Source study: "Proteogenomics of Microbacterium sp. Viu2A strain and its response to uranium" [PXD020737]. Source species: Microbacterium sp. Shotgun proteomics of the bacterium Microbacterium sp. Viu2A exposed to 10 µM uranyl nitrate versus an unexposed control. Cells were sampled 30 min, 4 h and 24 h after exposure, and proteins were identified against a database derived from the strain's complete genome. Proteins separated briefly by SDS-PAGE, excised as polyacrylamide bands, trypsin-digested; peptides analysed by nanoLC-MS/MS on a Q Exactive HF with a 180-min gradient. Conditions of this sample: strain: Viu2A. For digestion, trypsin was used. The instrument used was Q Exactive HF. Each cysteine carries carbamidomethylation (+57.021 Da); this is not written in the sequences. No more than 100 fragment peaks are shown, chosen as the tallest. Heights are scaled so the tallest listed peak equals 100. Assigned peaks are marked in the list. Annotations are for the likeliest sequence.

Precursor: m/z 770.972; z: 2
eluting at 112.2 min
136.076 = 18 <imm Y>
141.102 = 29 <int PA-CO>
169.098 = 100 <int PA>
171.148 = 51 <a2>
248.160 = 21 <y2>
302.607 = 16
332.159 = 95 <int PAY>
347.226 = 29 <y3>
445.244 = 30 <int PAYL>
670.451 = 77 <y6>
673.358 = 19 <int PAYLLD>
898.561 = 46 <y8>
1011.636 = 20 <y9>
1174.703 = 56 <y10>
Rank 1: VVPAYLLDPIIVTK, highly likely
Calculated monoisotopic mass: 1539.9276 Da
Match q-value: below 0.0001
Protein match: Sugar ABC transporter substrate-binding protein (xylF, A0A4Y4BA09)
Observed mass: 1539.929 Da
Stretches of unproven order: V1-A4, L7-D8, P9-I11, T13-K14